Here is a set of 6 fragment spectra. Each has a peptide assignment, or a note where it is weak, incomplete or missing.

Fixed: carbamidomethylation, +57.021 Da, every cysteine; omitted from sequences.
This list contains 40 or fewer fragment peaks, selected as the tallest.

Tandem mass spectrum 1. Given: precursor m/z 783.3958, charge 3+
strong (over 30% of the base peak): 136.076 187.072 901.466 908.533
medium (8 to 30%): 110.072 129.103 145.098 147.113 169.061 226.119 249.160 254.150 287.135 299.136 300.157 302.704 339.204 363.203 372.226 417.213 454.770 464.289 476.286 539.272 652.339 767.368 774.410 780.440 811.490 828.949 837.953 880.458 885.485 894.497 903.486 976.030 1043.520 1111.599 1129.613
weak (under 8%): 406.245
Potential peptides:
* EGLYLDIDRPST[+79.9663]PPGGIRPSK	65%
* EGLYLDIDRPS[+79.9663]TPPGGIRPSK	25%
Fragment assignments (best match): y1 (147.113) | y8 (811.490) | y8++ (406.245) | y9 (908.533) | y9++ (454.770) | b2 (187.072) | b3 (300.157) | y1-H2O (129.103) | y15-H3PO4++ (780.440) | y16-H3PO4++ (837.953) | y17-H3PO4++ (894.497) | y18-H3PO4++ (976.030) | b2-H2O (169.061) | immonium Y (136.076)

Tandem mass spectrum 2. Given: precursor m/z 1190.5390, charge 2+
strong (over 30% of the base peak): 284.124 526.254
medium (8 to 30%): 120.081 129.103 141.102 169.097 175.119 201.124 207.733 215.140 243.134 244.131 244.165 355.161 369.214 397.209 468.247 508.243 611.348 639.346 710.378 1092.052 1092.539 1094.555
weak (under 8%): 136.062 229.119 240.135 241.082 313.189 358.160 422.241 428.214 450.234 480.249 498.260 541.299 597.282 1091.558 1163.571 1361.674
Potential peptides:
* IAPADIELPTS[+79.9663]PENNVLDS[+79.9663]PK	70%
* IAPADIELPT[+79.9663]SPENNVLDS[+79.9663]PK	15%
Fragment assignments (best match): y2 (244.165) | b5 (468.247) | b7 (710.378) | y1-H2O (129.103) | y3-H3PO4 (313.189) | y4-H3PO4 (428.214) | y5-H3PO4 (541.299) | y10-H3PO4 (1094.555) | b5-H2O (450.234)

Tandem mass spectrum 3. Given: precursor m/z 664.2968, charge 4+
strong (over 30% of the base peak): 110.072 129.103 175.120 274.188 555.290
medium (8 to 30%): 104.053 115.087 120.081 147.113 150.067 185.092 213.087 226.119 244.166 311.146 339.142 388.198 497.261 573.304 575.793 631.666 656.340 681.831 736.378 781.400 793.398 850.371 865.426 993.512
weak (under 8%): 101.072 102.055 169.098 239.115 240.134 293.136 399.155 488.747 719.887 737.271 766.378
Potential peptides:
* GSGHPDADLMNNKLPEHTS[+79.9663]PSDVR	70%
* GSGHPDADLMNNKLPEHT[+79.9663]SPSDVR	10%
* GSGHPDADLMNNKLPEHTSPS[+79.9663]DVR	5%
Fragment assignments (best match): y1 (175.120) | y2 (274.188) | y5 (573.304) | b4 (339.142) | b9 (850.371) | y5-H2O (555.290) | a4 (311.146) | PS internal (185.092) | PD internal (213.087) | HT internal (239.115) | PDAD internal (399.155) | immonium E (102.055) | immonium M (104.053) | immonium H (110.072)

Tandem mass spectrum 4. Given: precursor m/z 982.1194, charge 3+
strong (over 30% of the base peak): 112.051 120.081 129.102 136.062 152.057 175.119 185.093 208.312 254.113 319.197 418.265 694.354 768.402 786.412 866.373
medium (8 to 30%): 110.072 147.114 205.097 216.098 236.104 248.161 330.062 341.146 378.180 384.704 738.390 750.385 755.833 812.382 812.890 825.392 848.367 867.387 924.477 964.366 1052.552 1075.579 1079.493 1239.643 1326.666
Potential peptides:
* KPLAQQQETSQSPSSVAGGVPLS[+79.9663]GT[+79.9663]SSR	25%
* KPLAQQQETSQSPSSVAGGVPLS[+79.9663]GTSS[+79.9663]R	15%
* KPLAQQQETSQSPSSVAGGVPLS[+79.9663]GTS[+79.9663]SR	15%
Fragment assignments (best match): y1 (175.119) | y8 (964.366) | b11 (1239.643) | b12 (1326.666) | y8-H3PO4 (866.373) | y11-H3PO4 (1079.493)

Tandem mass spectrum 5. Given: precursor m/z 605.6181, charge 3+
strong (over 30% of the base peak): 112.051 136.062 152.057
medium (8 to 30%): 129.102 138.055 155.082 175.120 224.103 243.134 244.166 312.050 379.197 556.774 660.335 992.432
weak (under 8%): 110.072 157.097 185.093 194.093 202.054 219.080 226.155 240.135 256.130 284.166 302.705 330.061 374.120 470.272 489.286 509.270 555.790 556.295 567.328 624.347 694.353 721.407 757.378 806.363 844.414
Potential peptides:
* VPSTQSQNAT[+79.9663]PGPPPTR	70%
* VPS[+79.9663]TQSQNATPGPPPTR	10%
* VPSTQS[+79.9663]QNATPGPPPTR	5%
Fragment assignments (best match): y1 (175.120) | y4 (470.272) | y5 (567.328) | y6 (624.347) | y7 (721.407) | b3 (284.166)

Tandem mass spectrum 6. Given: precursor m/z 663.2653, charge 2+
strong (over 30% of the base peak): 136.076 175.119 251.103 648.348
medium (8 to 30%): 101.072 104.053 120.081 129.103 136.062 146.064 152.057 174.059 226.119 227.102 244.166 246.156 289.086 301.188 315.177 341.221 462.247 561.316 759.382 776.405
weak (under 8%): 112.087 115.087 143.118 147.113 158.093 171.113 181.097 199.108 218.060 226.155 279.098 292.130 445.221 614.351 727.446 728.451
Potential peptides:
* [+42.0106]-MDYQSVFS[+79.9663]AR	99%
Modified residues: acetylation on the N-terminus and phosphorylation on S8 | Residues whose order the peaks leave open: Y3-S8
Fragment assignments: y1 (175.119) | y2 (246.156) | b1 (174.059) | b2 (289.086) | y1-NH3 (158.093) | y3-H3PO4 (315.177) | y4-H3PO4 (462.247) | y5-H3PO4 (561.316) | y6-H3PO4 (648.348) | y7-H3PO4 (776.405) | a1 (146.064) | DY-CO internal (251.103) | DY internal (279.098) | YQ internal (292.130) | immonium Q (101.072) | immonium M (104.053) | immonium R-NH3 (112.087) | immonium F (120.081) | immonium Y (136.076)

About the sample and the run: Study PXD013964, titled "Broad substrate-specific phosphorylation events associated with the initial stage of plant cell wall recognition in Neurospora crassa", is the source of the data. Sample source (organism): Neurospora crassa. Peptides were generated by digestion with trypsin. MS instrument: Q Exactive.